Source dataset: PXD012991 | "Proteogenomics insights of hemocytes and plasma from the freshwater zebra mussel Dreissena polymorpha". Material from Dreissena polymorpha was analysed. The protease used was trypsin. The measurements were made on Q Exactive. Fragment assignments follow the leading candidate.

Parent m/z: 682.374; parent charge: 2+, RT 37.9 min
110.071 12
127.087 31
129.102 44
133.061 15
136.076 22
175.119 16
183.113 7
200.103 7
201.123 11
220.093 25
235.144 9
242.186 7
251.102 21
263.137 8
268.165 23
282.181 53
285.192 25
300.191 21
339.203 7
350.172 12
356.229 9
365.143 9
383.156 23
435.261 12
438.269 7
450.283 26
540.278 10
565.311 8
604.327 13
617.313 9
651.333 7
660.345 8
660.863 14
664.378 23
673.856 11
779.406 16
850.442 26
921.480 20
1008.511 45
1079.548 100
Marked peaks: {"a1": 129.102, "y1": 175.119, "b2-NH3": 268.165, "b2": 285.192, "b3-NH3": 339.203, "b3": 356.229, "y3": 450.283, "y10++": 540.278, "y4": 565.311, "y11++": 604.327, "y5": 664.378, "p-NH3++": 673.856, "y6": 779.406, "y7": 850.442, "y8": 921.480, "y9": 1008.511, "y10": 1079.548}
Matches:
1. [Carbamyl]-IKASAADVDKFR | 0.50
2. IK[Carbamyl]ASAADVDKFR | 0.35
From protein: Phosphoglycerate kinase (DPMN_103136, A0A9D4H9A4)
Taxon: Dreissena polymorpha
Observed mass: 1362.733 Da